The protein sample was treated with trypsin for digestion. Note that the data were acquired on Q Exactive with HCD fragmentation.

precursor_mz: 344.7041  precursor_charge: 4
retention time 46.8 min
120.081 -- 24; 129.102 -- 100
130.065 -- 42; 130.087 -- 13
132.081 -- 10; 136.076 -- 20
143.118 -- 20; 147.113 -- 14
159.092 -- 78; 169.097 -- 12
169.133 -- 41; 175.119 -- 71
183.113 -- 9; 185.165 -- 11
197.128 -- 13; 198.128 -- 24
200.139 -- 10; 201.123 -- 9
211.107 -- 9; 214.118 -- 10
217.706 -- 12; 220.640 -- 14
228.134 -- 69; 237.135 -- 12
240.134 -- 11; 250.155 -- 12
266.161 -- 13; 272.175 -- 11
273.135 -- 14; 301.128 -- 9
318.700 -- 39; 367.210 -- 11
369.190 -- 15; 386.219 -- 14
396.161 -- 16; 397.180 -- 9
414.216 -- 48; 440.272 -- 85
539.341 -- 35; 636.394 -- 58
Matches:
  INWIVNPVHKR	99%
Modified residues: none | Elemental formula: C64H102N20O14 | Error: -0.8 ppm | Matched intensity: 62% | Bond coverage: 6 of 10 | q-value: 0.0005
Fragment annotation:
mz,ion
159.092,W immonium
169.133,internal PV-CO
175.119,y1
197.128,internal PV
200.139,a2
211.107,b2-NH3
214.118,internal VN
220.640,y3 2+
228.134,b2
237.135,internal VH
266.161,internal HK
273.135,internal NW-CO
301.128,internal NW
318.700,y5 2+
367.210,y6-NH3 2+
386.219,a3
414.216,b3
440.272,y3
539.341,y4
636.394,y5